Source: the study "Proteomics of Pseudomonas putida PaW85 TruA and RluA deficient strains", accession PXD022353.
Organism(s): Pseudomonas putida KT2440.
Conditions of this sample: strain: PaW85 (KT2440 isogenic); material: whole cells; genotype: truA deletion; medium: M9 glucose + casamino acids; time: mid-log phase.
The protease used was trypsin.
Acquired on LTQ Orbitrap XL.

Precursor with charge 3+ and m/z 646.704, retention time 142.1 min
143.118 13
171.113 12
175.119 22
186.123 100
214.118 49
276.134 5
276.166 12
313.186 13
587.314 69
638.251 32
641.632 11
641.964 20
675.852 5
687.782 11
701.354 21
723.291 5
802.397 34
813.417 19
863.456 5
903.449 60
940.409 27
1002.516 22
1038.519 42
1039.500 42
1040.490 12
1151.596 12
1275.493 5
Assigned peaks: y1 175.119; y5 587.314; y6 701.354; y7 802.397; y8 903.449; y9 1002.516
Leading candidate: QKVGLLPTVVTTNPDISR - 0.90
PTMs: none | Bond coverage: 6 of 17 | Protein: Anti-anti-sigma factor (PP_2166, Q88KX3) | Species: Pseudomonas putida | Measured neutral mass: 1937.090 Da